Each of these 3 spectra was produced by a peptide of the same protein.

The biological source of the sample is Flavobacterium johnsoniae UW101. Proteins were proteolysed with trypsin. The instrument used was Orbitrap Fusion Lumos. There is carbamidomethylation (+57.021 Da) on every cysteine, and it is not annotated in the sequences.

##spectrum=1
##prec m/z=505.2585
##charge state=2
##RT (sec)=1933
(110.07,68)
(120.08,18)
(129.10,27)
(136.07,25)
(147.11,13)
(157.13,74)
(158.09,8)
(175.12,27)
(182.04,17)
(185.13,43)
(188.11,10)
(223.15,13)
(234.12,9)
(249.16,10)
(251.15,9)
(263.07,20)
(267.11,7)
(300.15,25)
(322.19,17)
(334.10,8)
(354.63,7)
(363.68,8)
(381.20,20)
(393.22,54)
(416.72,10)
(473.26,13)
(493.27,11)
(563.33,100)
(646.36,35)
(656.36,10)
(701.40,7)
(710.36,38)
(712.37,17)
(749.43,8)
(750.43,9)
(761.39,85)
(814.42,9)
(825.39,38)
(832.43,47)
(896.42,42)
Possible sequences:
#1 LADM(ox)GIAFR | 99%
Peak annotations: 563.33 is y5, 761.39 is y7-CH4SO, 157.13 is a2, 393.22 is y3, 832.43 is y8-CH4SO, 185.13 is b2, 896.42 is y8, 825.39 is y7, 710.36 is y6, 646.36 is y6-CH4SO, 175.12 is y1, 300.15 is b3, 263.07 is int DM(ox), 120.08 is F immonium, 322.19 is y2, 473.26 is prec-CH4SO++, 334.10 is int ADM(ox), 158.09 is y1-NH3

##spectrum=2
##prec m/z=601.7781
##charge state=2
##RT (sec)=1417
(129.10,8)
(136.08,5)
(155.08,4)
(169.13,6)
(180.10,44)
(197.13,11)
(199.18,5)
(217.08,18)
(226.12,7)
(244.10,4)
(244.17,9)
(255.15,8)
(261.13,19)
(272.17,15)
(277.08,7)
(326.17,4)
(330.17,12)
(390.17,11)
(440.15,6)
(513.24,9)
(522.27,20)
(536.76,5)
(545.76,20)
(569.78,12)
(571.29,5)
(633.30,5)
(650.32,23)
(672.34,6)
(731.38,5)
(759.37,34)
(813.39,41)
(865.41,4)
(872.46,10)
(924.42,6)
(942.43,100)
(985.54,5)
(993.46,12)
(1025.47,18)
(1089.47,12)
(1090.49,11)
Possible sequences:
#1 IM(ox)EYQSYPR | 99%
Peak annotations: 942.43 is y7, 813.39 is y6, 650.32 is y5, 522.27 is y4, 261.13 is b2, 1025.47 is y8-CH4SO, 272.17 is y2, 1089.47 is y8, 569.78 is prec-CH4SO++, 390.17 is b3, 197.13 is b2-CH4SO, 255.15 is y2-NH3, 277.08 is int M(ox)E, 924.42 is y7-H2O, 440.15 is int M(ox)EY, 633.30 is y5-NH3, 136.08 is Y immonium, 326.17 is b3-CH4SO

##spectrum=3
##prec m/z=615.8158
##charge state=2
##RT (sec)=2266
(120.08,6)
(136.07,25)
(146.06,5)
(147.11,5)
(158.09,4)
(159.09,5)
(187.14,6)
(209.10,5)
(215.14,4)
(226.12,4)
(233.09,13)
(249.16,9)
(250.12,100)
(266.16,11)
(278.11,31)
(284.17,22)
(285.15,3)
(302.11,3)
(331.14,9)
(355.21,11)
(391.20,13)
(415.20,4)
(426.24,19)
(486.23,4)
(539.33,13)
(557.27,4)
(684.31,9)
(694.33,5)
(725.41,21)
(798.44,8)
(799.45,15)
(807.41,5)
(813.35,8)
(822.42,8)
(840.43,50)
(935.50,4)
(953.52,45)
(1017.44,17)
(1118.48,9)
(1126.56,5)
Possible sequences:
#1 NYIDWLAAHK | 99%
Peak annotations: 250.12 is a2, 840.43 is y7, 953.52 is y8, 278.11 is b2, 136.07 is Y immonium, 284.17 is y2, 725.41 is y6, 426.24 is y4, 391.20 is b3, 539.33 is y5, 355.21 is y3, 266.16 is y2-H2O, 822.42 is y7-H2O, 147.11 is y1, 159.09 is W immonium, 209.10 is int AH, 486.23 is int DWLA, 415.20 is int IDW, 935.50 is y8-H2O, 302.11 is int DW

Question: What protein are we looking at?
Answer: beta-N-acetylhexosaminidase (Fjoh_4808, A5FAG5).

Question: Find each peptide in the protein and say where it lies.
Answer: NYIDWLAAHK (172-181), IMEYQSYPR (476-484), LADMGIAFR (516-524).

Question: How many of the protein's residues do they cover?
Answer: 3% of the protein: 28 of 834 residues.